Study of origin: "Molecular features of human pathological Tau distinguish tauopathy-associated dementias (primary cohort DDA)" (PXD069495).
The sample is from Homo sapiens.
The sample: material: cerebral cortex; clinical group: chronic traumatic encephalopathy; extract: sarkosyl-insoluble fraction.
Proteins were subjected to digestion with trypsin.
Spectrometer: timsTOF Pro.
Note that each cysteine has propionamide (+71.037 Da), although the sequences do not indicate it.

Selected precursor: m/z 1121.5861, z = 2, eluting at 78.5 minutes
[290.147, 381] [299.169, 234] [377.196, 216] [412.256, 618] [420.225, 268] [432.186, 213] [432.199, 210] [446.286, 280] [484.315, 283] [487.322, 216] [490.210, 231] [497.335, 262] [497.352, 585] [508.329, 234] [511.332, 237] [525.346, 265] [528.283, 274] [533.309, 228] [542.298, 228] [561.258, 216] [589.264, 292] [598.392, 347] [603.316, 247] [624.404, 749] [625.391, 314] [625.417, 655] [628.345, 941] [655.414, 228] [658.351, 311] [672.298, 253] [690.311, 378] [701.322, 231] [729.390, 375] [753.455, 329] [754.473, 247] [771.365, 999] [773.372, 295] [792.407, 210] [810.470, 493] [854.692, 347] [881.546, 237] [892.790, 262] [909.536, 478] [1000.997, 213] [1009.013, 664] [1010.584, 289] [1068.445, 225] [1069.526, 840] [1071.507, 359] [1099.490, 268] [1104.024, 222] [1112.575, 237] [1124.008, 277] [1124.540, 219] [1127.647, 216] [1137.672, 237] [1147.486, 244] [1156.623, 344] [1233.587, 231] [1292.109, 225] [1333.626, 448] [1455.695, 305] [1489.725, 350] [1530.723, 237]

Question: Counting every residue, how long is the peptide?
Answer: A total of 20 residues.

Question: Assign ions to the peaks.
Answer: 420.225: y3 +WSK; 533.309: y4 +I; 1069.526: y9; 1333.626: y11 +TY; 1489.725: y13 +GV; 412.256: b4; 525.346: b5 +L; 624.404: b6 +V; 753.455: b7 +E; 810.470: b8 +G; 909.536: b9 +V; 1010.584: b10 +T; 1156.623: b11-17; 881.546: a9; 1112.575: precursor-18^2+; 299.169: int. LQG

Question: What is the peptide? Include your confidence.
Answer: ILQGLVEGVTYPACHGIWSK - 99%